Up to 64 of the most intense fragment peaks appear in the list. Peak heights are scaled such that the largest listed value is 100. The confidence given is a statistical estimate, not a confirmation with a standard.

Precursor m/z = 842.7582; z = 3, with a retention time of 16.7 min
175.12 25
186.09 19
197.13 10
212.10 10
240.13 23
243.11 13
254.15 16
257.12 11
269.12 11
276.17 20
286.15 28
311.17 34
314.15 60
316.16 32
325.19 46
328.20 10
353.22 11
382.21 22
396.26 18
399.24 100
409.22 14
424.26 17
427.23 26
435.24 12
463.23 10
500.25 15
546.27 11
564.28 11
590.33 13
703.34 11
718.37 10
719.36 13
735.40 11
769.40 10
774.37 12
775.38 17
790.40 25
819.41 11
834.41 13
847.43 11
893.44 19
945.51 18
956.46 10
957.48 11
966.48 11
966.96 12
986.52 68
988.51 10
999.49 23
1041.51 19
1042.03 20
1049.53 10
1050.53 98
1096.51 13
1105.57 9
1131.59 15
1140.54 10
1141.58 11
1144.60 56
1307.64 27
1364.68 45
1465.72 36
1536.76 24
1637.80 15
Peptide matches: {"AGGAGIPAFFTATGYGTPVAEGKETR": 0.99}
Chemical formula: C113H172N30O36
Cleavages seen: 18 of 25
Precursor neutral mass: 2525.253 Da
Stretches of unproven order: A1-G3, P7-A8, G16-T17, G22-E24
Ions assigned: 175.12 (y1) | 186.09 (b3) | 197.13 (internal-PV) | 243.11 (internal-GGAG) | 257.12 (b4) | 276.17 (y2) | 286.15 (a5) | 314.15 (b5) | 316.16 (internal-PAF) | 399.24 (a6) | 409.22 (b6-H2O) | 427.23 (b6) | 463.23 (internal-PAFF) | 564.28 (y11-NH3^2+) | 590.33 (y5) | 719.36 (y6) | 790.40 (y7) | 819.41 (y16^2+) | 957.48 (y18-H2O^2+) | 966.48 (y18^2+) | 986.52 (y9) | 1041.51 (y20-H2O^2+) | 1042.03 (y20-NH3^2+) | 1050.53 (y20^2+) | 1144.60 (y11) | 1307.64 (y12) | 1364.68 (y13) | 1465.72 (y14) | 1536.76 (y15) | 1637.80 (b18)

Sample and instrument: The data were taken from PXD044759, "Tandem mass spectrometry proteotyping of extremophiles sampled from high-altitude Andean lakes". Environmental isolates cultivated from high-altitude Andean lakes were identified by tandem mass spectrometry proteotyping and compared with 16S rRNA gene sequencing. This dataset holds the shotgun proteome of isolate SS13, a potential new genus related to Chromatiaceae/Alteromonadaceae, searched against a Rheinheimera pan-proteome and its own genome-derived database. Proteins were cut into peptides with trypsin. Data were collected on Q Exactive HF.